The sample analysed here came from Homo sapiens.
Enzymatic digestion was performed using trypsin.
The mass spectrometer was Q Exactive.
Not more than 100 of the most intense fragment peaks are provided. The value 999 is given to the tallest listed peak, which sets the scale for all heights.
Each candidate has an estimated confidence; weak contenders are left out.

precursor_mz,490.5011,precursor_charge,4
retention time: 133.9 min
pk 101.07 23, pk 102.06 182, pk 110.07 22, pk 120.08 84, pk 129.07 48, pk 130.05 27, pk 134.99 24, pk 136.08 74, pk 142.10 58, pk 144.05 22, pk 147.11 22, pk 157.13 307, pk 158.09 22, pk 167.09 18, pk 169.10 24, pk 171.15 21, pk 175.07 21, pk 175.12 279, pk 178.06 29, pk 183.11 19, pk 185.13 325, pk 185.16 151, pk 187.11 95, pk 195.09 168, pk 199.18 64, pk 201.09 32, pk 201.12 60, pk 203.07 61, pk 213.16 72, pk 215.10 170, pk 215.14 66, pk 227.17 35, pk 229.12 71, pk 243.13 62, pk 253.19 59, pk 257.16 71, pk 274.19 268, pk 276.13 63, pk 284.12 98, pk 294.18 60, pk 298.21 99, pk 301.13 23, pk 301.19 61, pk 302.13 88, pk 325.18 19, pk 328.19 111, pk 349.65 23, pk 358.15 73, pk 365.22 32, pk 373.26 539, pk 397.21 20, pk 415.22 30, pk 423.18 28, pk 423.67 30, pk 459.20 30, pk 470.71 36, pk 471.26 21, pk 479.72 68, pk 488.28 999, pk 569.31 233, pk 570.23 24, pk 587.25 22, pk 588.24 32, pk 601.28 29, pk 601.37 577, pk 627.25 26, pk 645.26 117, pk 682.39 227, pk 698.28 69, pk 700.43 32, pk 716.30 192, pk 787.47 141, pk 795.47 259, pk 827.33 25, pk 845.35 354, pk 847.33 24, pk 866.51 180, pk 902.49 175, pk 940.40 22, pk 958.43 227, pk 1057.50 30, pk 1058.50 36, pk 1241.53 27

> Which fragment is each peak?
{"y(4)": 488.28, "y(5)": 601.37, "y(3)": 373.26, "b(8)": 845.35, "y(1)": 175.12, "y(2)": 274.19, "b(9)": 958.43, "b(7)": 716.30, "E immonium": 102.06, "y(8)": 902.49, "int. VD": 215.10, "b(2)": 195.09, "int. LV-CO": 185.16, "y(7)": 787.47, "b(6)": 645.26, "int. LVD": 328.19, "int. VDS-H2O": 284.12, "int. SV": 187.11, "int. VDS": 302.13, "Y immonium": 136.08, "b(3)": 358.15, "int. LV": 213.16, "y(2)-NH3": 257.16, "int. LD": 229.12, "b(7)-H2O": 698.28, "b(9)(2+)": 479.72, "int. EL-CO": 215.14, "int. EL": 243.13, "y(5)(2+)": 301.19, "int. DS": 203.07, "int. LD-CO": 201.12, "int. GA": 129.07, "b(10) M+1": 1058.50, "b(9)-H2O(2+)": 470.71, "y(6)": 700.43, "b(5)": 588.24, "int. AE": 201.09, "int. LVDS": 415.22, "b(10)": 1057.50, "b(8)(2+) M+1": 423.67, "b(4)": 459.20, "b(8)(2+)": 423.18, "b(12)-H2O": 1241.53, "b(6)-H2O": 627.25, "b(8)-H2O": 827.33, "b(5)-H2O": 570.23, "int. SV-H2O": 169.10, "b(7)-H2O(2+)": 349.65, "int. GA-CO": 101.07, "H immonium": 110.07, "y(1)-NH3": 158.09, "int. DS-CO": 175.07, "a(2)": 167.09}

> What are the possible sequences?
- GHYTEGAELVDSVLDVVR: 99%
Probable second peptide in the scan: IAILGFAFK/2 at m/z 490.30, with y(1) 147.11, b(2) 185.13, y(2) 294.18, b(3) 298.21, y(3) 365.22, y(5) 569.31, y(6) 682.39, y(7) 795.47, y(8) 866.51